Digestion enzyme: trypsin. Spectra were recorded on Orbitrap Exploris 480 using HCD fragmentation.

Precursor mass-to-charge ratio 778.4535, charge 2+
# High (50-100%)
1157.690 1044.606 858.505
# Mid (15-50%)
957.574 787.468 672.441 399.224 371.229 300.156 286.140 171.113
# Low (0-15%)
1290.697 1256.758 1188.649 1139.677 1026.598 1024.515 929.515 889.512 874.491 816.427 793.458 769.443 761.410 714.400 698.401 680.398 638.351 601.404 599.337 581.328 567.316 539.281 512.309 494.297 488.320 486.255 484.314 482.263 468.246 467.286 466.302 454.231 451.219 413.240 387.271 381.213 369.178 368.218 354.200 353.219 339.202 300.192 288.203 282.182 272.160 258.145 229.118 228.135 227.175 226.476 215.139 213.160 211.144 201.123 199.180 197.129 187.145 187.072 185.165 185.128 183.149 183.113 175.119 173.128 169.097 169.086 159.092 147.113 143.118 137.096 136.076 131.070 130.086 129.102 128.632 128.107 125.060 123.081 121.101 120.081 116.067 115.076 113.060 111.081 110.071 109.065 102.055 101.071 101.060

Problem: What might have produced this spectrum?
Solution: LGEVLSVADAITVIR
P(correct): 0.99
Lower-ranked matches: none

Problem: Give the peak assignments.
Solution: 175.119 [y1]; 288.203 [y2]; 387.271 [y3]; 488.320 [y4]; 601.404 [y5]; 672.441 [y6]; 787.468 [y7]; 858.505 [y8]; 957.574 [y9]; 1044.606 [y10]; 1157.690 [y11]; 1256.758 [y12]; 171.113 [b2]; 300.156 [b3]; 399.224 [b4]; 512.309 [b5]; 599.337 [b6]; 769.443 [b8]; 1026.598 [y10-H2O]; 1139.677 [y11-H2O]; 381.213 [b4-H2O]; 494.297 [b5-H2O]; 581.328 [b6-H2O]; 680.398 [b7-H2O]; 143.118 [a2]; 272.160 [a3]; 371.229 [a4]; 484.314 [a5]; 173.128 [int. LS-CO]; 183.113 [int. LS-H2O]; 185.128 [int. AI]; 185.165 [int. VL-CO]; 187.072 [int. GE]; 187.145 [int. IT-CO]; 197.129 [int. IT-H2O]; 201.123 [int. LS]; 213.160 [int. VL]; 215.139 [int. IT]; 229.118 [int. EV]; 258.145 [int. SVA]; 282.182 [int. VLS-H2O]; 286.140 [int. GEV]; 300.192 [int. VLS]; 102.055 [imm. E]
Looks chimeric with: KAM(ox)LGDIAILTGGTVISEEVGLK/3 at m/z 777.77, with 147.113 [y1]; 761.410 [y7]; 816.427 [b8]; 874.491 [y8]; 929.515 [b9]; 1188.649 [y12]